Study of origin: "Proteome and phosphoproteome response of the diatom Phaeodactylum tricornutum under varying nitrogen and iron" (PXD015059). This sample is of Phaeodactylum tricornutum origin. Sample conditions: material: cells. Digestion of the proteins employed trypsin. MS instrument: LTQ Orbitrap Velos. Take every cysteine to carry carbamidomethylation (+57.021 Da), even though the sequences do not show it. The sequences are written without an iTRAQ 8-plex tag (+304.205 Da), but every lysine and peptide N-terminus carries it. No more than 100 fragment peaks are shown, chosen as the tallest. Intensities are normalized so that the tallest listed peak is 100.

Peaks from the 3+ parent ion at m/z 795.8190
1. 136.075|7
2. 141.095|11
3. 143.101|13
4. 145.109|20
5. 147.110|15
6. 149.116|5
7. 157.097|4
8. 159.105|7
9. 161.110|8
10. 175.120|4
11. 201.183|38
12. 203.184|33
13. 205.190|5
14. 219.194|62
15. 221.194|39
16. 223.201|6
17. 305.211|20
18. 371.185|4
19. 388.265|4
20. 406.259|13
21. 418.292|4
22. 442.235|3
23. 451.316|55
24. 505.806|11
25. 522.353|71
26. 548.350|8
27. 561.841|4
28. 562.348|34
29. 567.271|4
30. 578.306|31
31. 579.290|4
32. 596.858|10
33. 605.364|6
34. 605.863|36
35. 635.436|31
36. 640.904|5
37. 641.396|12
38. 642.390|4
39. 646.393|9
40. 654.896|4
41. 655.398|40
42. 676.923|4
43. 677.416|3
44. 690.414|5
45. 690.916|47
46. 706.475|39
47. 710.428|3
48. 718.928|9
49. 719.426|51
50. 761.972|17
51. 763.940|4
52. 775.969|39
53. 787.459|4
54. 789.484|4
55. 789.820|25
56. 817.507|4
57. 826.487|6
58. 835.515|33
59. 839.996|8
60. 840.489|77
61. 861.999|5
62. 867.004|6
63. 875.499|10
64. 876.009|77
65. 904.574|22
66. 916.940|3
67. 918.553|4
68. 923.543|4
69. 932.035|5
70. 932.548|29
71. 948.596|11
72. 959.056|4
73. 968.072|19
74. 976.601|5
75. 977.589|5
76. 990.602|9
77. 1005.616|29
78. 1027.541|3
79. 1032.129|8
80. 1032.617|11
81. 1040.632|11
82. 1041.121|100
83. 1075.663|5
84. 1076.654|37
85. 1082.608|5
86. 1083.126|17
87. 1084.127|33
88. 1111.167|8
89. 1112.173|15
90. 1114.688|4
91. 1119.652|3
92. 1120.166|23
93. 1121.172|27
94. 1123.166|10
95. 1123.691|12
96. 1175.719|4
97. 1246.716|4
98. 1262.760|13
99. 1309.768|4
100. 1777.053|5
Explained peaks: 451.316 is y1+; 522.353 is y2+; 635.436 is y3+; 706.475 is y4+; 835.515 is y5+; 948.596 is y6+; 1005.616 is y7+; 1076.654 is y8+; 1175.719 is y9+; 1262.760 is y10+; 904.574 is y12++; 990.602 is y14++; 406.259 is b1+; 578.306 is b3+; 505.806 is b4++; 1123.691 is b5+; 562.348 is b5++; 605.863 is b6++; 655.398 is b7++; 690.916 is b8++; 719.426 is b9++; 775.969 is b10++; 840.489 is b11++; 876.009 is b12++; 932.548 is b13++; 968.072 is b14++; 817.507 is y5-H2O+; 596.858 is b6-H2O++; 646.393 is b7-H2O++; 710.428 is b9-H2O++; 867.004 is b12-H2O++; 923.543 is b13-H2O++; 959.056 is b14-H2O++; 789.820 is parent-H2O+++; 305.211 is whole tag
Leading candidate: TGDKISVAGLEAIAK [secure, 99%]
PTMs: only the fixed ones; Elemental formula: C85[13C]21H185N26[15N]3O31; Calculated mass: 2384.4407 Da; Intensity explained: 56%; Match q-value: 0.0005; Neutral mass: 2384.435 Da; Order not shown by the fragments: G2-D3